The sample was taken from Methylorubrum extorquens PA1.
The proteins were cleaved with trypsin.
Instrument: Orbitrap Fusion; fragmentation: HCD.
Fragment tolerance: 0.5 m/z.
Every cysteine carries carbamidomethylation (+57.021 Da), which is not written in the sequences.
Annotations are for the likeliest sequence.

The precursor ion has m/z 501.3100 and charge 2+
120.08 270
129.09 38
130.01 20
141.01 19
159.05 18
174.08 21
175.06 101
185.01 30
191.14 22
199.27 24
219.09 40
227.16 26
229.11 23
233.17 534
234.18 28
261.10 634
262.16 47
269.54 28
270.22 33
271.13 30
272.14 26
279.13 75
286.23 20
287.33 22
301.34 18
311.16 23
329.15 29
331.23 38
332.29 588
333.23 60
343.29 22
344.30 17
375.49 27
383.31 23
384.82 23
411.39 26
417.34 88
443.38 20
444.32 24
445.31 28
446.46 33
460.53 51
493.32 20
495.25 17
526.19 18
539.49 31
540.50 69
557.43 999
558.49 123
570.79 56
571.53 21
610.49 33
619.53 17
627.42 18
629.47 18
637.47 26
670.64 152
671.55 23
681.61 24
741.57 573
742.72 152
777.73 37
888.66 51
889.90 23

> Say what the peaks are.
y3 261.10 | y4 332.29 | y5 445.31 | y6 558.49 | b3 331.23 | b4 444.32 | b5 557.43 | b6 670.64 | b7 741.57 | b5-H2O 539.49

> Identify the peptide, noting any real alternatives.
MKAIILAGGK - good